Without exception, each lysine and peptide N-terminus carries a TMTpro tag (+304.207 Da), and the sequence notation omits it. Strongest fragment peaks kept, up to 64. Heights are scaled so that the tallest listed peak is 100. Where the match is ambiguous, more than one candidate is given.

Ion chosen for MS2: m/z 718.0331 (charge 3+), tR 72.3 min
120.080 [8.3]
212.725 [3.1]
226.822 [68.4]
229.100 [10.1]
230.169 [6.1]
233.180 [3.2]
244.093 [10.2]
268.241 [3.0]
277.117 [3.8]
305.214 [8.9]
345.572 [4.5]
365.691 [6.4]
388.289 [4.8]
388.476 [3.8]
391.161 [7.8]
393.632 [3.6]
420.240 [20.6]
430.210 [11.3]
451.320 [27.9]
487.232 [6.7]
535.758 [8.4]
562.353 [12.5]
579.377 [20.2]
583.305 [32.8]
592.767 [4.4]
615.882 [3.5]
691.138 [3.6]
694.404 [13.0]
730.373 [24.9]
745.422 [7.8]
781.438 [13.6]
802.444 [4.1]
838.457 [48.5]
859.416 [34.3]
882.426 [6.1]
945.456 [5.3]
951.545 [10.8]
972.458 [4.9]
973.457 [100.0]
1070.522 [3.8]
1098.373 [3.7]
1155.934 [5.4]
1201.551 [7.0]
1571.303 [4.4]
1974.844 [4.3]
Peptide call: N(deam)YFENPMIGSDQK
Certainty: confident
Also possible: none close
Calculated monoisotopic mass: 2151.0804 Da; Share of listed intensity explained: 69%; Backbone bonds with an ion: 12 of 12; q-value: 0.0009; From protein: ATP synthase subunit delta (atpH, Q6MGM4); Protein positions: 46-58; Protein's organism: Bdellovibrio bacteriovorus; Residues the ladder does not order: none
Peak assignments:
120.080,imm F
229.100,int(PM)
244.093,int(EN)
277.117,int(FE)
305.214,tag ion
391.161,int(FEN)
420.240,b1
451.320,y1
562.353,y2-NH3
579.377,y2
583.305,b2
694.404,y3
730.373,b3
781.438,y4
838.457,y5
859.416,b4
951.545,y6
973.457,b5
1070.522,b6
1201.551,b7

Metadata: The digesting enzyme was trypsin. What were the spectra measured on? Orbitrap Fusion Lumos.